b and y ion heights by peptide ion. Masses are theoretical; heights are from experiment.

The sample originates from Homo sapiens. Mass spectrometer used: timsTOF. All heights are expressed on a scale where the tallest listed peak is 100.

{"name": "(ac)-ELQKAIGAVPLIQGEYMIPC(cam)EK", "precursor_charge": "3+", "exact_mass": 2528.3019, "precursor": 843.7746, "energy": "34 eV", "ms2": [[436.186, 26, "y3"], [525.303, 12, "b10^2+"], [533.239, 100, "y4"], [535.238, 23, "y8^2+"], [541.298, 17, "b4"], [581.845, 13, "b11^2+"], [627.778, 49, "y10^2+"], [638.387, 27, "b12^2+"], [646.323, 18, "y5"], [702.417, 16, "b13^2+"], [725.419, 18, "b6"], [740.862, 7, "y12^2+"], [777.363, 25, "y6"], [789.389, 36, "y13^2+"], [795.448, 18, "b15^2+"], [838.923, 36, "y14^2+"], [853.478, 14, "b8"], [876.980, 34, "b16^2+"], [940.427, 19, "y7"], [942.500, 16, "b17^2+"], [952.546, 30, "b9"], [959.494, 10, "y17^2+"], [999.042, 35, "b18^2+"], [1047.569, 40, "b19^2+"], [1049.599, 25, "b10"], [1069.469, 23, "y8"], [1126.491, 19, "y9"], [1162.683, 15, "b11"], [1254.549, 19, "y10"], [1275.767, 18, "b12"], [1367.633, 18, "y11"], [1403.826, 16, "b13"], [1577.770, 7, "y13"]]}

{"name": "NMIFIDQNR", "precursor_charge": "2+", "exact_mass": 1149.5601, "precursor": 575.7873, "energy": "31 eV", "ms2": [[246.091, 72, "b2"], [359.175, 62, "b3"], [417.220, 55, "y3"], [506.243, 58, "b4"], [532.247, 48, "y4"], [645.331, 100, "y5"], [792.400, 49, "y6"], [905.484, 93, "y7"], [976.456, 29, "b8"]]}

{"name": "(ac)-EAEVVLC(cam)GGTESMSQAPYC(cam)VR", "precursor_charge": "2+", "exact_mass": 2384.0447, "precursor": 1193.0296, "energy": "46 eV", "ms2": [[434.218, 42, "y3"], [471.209, 50, "b4"], [570.277, 64, "b5"], [597.281, 38, "y4"], [683.361, 29, "b6"], [694.334, 100, "y5"], [765.371, 40, "y6"], [843.392, 55, "b7"], [893.430, 54, "y7"], [900.413, 33, "b8"], [957.435, 36, "b9"], [980.462, 32, "y8"], [1198.534, 31, "y10"], [1274.557, 66, "b12"], [1405.597, 20, "b13"], [1428.625, 40, "y12"], [1691.725, 20, "b16"]]}

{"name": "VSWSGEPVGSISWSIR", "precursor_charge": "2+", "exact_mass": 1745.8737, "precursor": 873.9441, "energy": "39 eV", "ms2": [[373.187, 33, "b3"], [375.235, 39, "y3"], [460.219, 47, "b4"], [517.241, 39, "b5"], [561.314, 29, "y4"], [646.283, 76, "b6"], [648.346, 61, "y5"], [743.336, 68, "b7"], [761.430, 26, "y6"], [842.404, 61, "b8"], [848.462, 20, "y7"], [899.426, 34, "b9"], [905.484, 50, "y8"], [986.458, 42, "b10"], [1004.552, 26, "y9"], [1099.542, 19, "b11"], [1101.605, 100, "y10"], [1186.574, 39, "b12"], [1230.648, 59, "y11"], [1287.669, 15, "y12"], [1374.701, 23, "y13"]]}

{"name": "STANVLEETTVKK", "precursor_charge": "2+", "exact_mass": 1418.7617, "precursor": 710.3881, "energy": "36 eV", "ms2": [[260.124, 42, "b3"], [275.208, 35, "y2"], [374.167, 20, "b4"], [473.235, 100, "b5"], [576.372, 33, "y5"], [586.320, 44, "b6"], [705.414, 32, "y6"], [715.362, 41, "b7"], [834.457, 50, "y7"], [947.541, 78, "y8"], [1046.609, 43, "y9"], [1160.652, 19, "y10"], [1231.689, 42, "y11"]]}

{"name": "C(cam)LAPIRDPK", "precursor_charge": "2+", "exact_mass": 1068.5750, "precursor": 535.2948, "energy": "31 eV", "ms2": [[244.166, 93, "y2"], [274.122, 45, "b2"], [345.159, 47, "b3"], [442.212, 38, "b4"], [515.294, 19, "y4"], [725.430, 36, "y6"], [796.468, 26, "y7"], [826.424, 100, "b7"], [909.552, 34, "y8"], [923.477, 25, "b8"]]}

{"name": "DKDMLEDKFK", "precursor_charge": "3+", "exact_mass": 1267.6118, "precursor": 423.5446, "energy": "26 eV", "ms2": [[244.129, 83, "b2"], [294.181, 91, "y2"], [359.156, 100, "b3"], [490.197, 44, "b4"], [537.303, 60, "y4"], [603.281, 29, "b5"], [666.346, 41, "y5"], [779.430, 15, "y6"], [910.470, 27, "y7"]]}

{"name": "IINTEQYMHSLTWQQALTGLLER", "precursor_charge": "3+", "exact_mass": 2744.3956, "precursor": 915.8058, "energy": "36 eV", "ms2": [[304.162, 47, "y2"], [341.218, 84, "b3"], [417.246, 44, "y3"], [442.266, 42, "b4"], [500.793, 71, "y9^2+"], [530.330, 51, "y4"], [564.822, 67, "y10^2+"], [571.309, 65, "b5"], [587.351, 47, "y5"], [609.285, 60, "b10^2+"], [657.862, 45, "y11^2+"], [665.827, 40, "b11^2+"], [688.399, 100, "y6"], [699.367, 32, "b6"], [708.386, 68, "y12^2+"], [716.350, 77, "b12^2+"], [764.928, 48, "y13^2+"], [801.483, 68, "y7"], [809.390, 39, "b13^2+"], [872.520, 95, "y8"], [873.419, 58, "b14^2+"], [876.973, 80, "y15^2+"], [937.449, 49, "b15^2+"], [942.493, 43, "y16^2+"], [972.967, 58, "b16^2+"], [993.471, 34, "b8"], [1000.579, 68, "y9"], [1024.025, 39, "y17^2+"], [1029.509, 47, "b17^2+"], [1080.033, 85, "b18^2+"], [1088.054, 37, "y18^2+"], [1128.637, 29, "y10"], [1130.530, 26, "b9"], [1152.576, 23, "y19^2+"], [1165.086, 29, "b20^2+"], [1203.099, 55, "y20^2+"], [1260.121, 57, "y21^2+"], [1286.149, 30, "b22^2+"], [1330.646, 35, "b11"], [1617.773, 21, "b13"]]}

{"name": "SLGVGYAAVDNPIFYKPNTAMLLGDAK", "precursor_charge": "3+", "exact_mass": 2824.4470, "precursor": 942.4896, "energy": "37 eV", "ms2": [[258.145, 53, "b3"], [357.213, 91, "b4"], [390.198, 17, "y4"], [414.235, 49, "b5"], [503.282, 10, "y5"], [517.271, 14, "y10^2+"], [565.797, 39, "y11^2+"], [577.298, 35, "b6"], [616.366, 11, "y6"], [629.845, 17, "y12^2+"], [648.335, 28, "b7"], [711.376, 10, "y13^2+"], [719.372, 44, "b8"], [747.407, 17, "y7"], [784.911, 27, "y14^2+"], [818.441, 18, "b9"], [818.444, 26, "y8"], [848.441, 14, "b16^2+"], [889.979, 21, "y16^2+"], [919.492, 24, "y9"], [933.468, 24, "b10"], [947.001, 17, "y17^2+"], [1004.512, 39, "b19^2+"], [1004.514, 23, "y18^2+"], [1047.510, 10, "b11"], [1054.048, 59, "y19^2+"], [1089.567, 22, "y20^2+"], [1125.085, 28, "y21^2+"], [1130.587, 17, "y11"], [1206.617, 43, "y22^2+"], [1218.635, 23, "b23^2+"], [1235.128, 100, "y23^2+"], [1258.682, 17, "y12"], [1284.662, 23, "y24^2+"], [1313.173, 18, "y25^2+"], [1681.898, 13, "y15"]]}

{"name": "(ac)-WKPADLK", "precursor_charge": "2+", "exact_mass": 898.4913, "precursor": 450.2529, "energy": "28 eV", "ms2": [[260.197, 13, "y2"], [357.192, 100, "b2"], [375.224, 23, "y3"], [446.261, 30, "y4"], [454.245, 17, "b3"], [525.282, 44, "b4"], [543.314, 39, "y5"], [640.309, 41, "b5"], [753.393, 31, "b6"]]}

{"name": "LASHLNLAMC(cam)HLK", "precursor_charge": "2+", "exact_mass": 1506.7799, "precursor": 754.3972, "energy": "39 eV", "ms2": [[260.197, 77, "y2"], [397.256, 100, "y3"], [409.219, 26, "b4"], [522.303, 35, "b5"], [557.286, 38, "y4"], [636.346, 33, "b6"], [688.327, 44, "y5"], [749.430, 39, "b7"], [759.364, 70, "y6"], [820.468, 29, "b8"], [872.448, 37, "y7"], [951.508, 60, "b9"], [986.491, 29, "y8"], [1099.575, 50, "y9"], [1111.539, 24, "b10"], [1236.634, 24, "y10"], [1248.598, 40, "b11"], [1323.666, 31, "y11"]]}